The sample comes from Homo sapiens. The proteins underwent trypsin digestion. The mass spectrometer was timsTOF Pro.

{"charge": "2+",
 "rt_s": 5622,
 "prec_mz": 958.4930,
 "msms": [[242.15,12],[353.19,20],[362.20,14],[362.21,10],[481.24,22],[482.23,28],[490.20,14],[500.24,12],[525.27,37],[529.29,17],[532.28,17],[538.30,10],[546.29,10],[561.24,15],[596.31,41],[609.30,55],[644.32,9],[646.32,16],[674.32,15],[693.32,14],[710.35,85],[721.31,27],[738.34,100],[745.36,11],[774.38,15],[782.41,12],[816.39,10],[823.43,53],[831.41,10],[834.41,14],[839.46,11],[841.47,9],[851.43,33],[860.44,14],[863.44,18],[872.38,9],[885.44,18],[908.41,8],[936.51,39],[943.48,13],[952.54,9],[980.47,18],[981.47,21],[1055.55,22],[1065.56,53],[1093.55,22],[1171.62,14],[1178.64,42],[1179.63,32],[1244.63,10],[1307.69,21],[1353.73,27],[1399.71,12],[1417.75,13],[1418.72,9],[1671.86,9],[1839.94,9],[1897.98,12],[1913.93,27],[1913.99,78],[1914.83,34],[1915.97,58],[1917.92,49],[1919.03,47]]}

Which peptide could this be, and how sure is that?
[-17.0265]-QQLQQELELLNAYQSK [99%]

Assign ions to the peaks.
{"738.34": "b6", "710.35": "y6", "1915.97": "precursor", "609.30": "b5", "823.43": "y7", "1065.56": "y9", "1178.64": "y10", "596.31": "y5", "936.51": "y8", "525.27": "y4", "851.43": "b7", "721.31": "b6-NH3", "481.24": "b4", "1093.55": "b9", "1307.69": "y11", "981.47": "b8 13C", "353.19": "b3", "980.47": "b8", "693.32": "y6-NH3", "834.41": "b7-NH3", "362.20": "y3", "1417.75": "y12-H2O", "242.15": "int QL", "782.41": "y13++", "1418.72": "y12-NH3"}

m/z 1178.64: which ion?
m/z 1178.64 is identified as y10, representing the last 10 residues (LELLNAYQSK), charge 1+.